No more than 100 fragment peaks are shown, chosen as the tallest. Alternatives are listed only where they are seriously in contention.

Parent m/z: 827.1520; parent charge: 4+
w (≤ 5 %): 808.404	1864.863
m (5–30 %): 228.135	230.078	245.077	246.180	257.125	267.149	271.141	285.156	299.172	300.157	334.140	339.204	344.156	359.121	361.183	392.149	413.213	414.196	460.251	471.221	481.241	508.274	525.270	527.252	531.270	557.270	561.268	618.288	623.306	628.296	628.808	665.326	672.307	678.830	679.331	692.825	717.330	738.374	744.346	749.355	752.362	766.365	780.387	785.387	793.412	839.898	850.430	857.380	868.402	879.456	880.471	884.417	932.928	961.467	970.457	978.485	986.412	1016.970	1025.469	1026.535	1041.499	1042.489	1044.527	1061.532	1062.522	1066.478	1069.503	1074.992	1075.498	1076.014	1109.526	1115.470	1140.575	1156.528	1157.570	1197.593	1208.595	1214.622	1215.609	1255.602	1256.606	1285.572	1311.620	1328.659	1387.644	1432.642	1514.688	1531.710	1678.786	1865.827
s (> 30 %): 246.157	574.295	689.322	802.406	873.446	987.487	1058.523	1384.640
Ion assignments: y2 (246.157), y3 (361.183), y4 (460.251), y5 (574.295), y6 (689.322), y7 (802.406), y8 (873.446), y9 (987.487), y10 (1058.523), y11 (1157.570), y12 (1214.622), y13 (1328.659), y18²⁺ (961.467), y29³⁺ (1069.503), b7 (766.365), b8 (879.456), b9 (1026.535), b10 (1140.575), b11 (1255.602), b11²⁺ (628.296), b12 (1384.640), b12²⁺ (692.825), b13 (1531.710), b14 (1678.786), b14²⁺ (839.898), b15²⁺ (868.402), b16 (1864.863), b16²⁺ (932.928), b19²⁺ (1074.992), y3-NH3 (344.156), y5-NH3 (557.270), y6-NH3 (672.307), y7-NH3 (785.387), y9-NH3 (970.457), y10-NH3 (1041.499), y12-NH3 (1197.593), y13-NH3 (1311.620), y19-H2O²⁺ (1016.970), b13-NH3 (1514.688), b19-NH3²⁺ (1066.478), a7 (738.374), internal LN (228.135), internal ND (230.078), internal DE (245.077), internal ANA (257.125), internal NGV (271.141), internal LNG (285.156), internal NAL (299.172), internal FGE (334.140), internal NDE (359.121), internal DEF (392.149), internal GELN (414.196), internal TEHI (481.241), b19²⁺ 13C (1075.498), b11 13C (1256.606)
Plausible peptides:
#1 VGLETEHIFNDEFFGELNGVANALDNVDAR, probability 0.99
Modified residues: none | Chemical formula: C145H217N39O50 | Monoisotopic mass: 3304.5636 Da | Cleavages seen: 23 of 29 | Measured neutral mass: 3304.579 Da | Order taken from the database: G2-H7, A29-R30
Probably co-isolated: GELDHLPEVAFYMQGGIDDVFK, 3+, precursor 827.40. Ions: b3 (300.157), y4 (508.274), y5 (623.306), b6 (665.326), y7 (793.412), y8 (850.430), y9 (978.485), b10 (1061.532), y10 (1109.526), b11 (1208.595)

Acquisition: Enzymatic digestion was performed using trypsin. The technique used to fragment the peptides was HCD.